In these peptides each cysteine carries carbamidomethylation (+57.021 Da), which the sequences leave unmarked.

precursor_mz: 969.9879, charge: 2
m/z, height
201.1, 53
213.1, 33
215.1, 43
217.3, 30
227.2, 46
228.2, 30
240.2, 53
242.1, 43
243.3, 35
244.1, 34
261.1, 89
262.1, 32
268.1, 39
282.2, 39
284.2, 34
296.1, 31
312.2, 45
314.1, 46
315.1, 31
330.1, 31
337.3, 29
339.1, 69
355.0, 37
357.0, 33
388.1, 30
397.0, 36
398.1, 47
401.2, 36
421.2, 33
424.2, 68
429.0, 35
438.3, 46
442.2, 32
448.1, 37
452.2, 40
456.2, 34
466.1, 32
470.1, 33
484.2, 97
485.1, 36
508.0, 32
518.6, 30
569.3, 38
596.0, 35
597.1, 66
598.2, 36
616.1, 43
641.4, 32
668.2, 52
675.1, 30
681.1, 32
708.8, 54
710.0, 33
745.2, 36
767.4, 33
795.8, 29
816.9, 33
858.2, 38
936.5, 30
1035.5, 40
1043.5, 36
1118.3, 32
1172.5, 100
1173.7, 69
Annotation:
- 1172.5: y9
- 484.2: b5
- 1173.7: y9 13C
- 597.1: b6
- 668.2: b7
- 616.1: y4
- 268.1: b3
- 858.2: y6
- 355.0: b4
- 485.1: b5 13C
- 745.2: y5
- 767.4: b8
- 466.1: b5-H2O
Hits:
- PGISEIAVANELEFYMR | 0.99
Modified residues: none | Chemical formula: C87H135N21O27S | Theoretical neutral mass: 1937.9557 Da | Precursor mass error: +2.9 ppm | Share of listed intensity explained: 26% | Backbone bonds with an ion: 9 of 16 | Protein match: Uncharacterized peptidase YqhT (yqhT, P54518) | Residues: 156-172 | Order not shown by the fragments: P1-I3, A9-E11, F14-R17

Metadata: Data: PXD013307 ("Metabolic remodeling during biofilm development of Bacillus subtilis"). The sample was sourced from Bacillus subtilis subsp. subtilis NCIB 3610 = ATCC 6051 = DSM 10. Time-resolved study of metabolic remodeling during pellicle biofilm development in Bacillus subtilis, combining metabolomics, transcriptomics and proteomics. Biofilm cells were sampled at time points from 8 to 32 hours of growth; these runs are proteomic analyses of late biofilm time points. Recorded for this sample: strain: NCIB 3610; material: pellicle biofilm cells; time: 32 h. Enzyme: trypsin. Frag. method: HCD. MS2 resolution: low (0.5 m/z tolerance).